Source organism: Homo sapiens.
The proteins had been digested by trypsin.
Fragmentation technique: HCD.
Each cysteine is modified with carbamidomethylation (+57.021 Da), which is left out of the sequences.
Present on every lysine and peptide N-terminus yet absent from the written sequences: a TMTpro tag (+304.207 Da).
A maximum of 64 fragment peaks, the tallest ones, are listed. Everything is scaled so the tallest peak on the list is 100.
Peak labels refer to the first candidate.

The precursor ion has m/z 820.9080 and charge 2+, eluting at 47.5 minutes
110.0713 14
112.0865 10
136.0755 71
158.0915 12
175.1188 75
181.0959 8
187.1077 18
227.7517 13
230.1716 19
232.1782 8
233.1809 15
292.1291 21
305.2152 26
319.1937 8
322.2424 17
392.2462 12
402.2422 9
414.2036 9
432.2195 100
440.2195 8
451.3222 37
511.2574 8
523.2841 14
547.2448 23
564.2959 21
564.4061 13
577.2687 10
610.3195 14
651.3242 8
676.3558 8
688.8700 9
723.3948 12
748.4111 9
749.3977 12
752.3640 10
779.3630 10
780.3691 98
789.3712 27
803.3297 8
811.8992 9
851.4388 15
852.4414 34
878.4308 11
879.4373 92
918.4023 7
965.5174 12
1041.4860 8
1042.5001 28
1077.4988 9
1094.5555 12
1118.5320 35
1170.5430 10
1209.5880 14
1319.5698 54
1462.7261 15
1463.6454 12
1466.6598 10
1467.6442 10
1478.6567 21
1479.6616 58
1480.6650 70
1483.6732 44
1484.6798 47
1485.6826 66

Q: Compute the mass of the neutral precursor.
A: In daltons, 1639.801, from (m/z − 1.00728) × 2.

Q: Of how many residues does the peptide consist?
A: 10 residues.

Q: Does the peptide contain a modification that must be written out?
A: Yes, list dioxidation on W1.

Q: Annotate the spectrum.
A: y3 (432.2195); y1 (175.1188); y9 (1118.5320); b4 (852.4414); y6 (789.3712); intact tag (305.2152); y4 (547.2448); b1 (523.2841); b7 (1209.5880); b2 (610.3195); b3 (723.3948); b5 (965.5174); b6 (1094.5555); y1-NH3 (158.0915); Imm-R-NH3 (112.0865); prec-H2O++ (811.8992); y3-H2O (414.2036); y7 (918.4023)

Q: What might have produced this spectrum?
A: W[Dioxidation]SLELEDQER
P(correct): 90%

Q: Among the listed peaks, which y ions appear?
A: y1, y3, y4, y6, y7 and y9.

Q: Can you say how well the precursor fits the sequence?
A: Computed m/z 820.9080, giving 0.0 ppm error.

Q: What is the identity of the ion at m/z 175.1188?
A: m/z 175.1188 is identified as y1, representing the last residue (R), charge 1+.

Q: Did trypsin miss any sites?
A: Zero missed sites.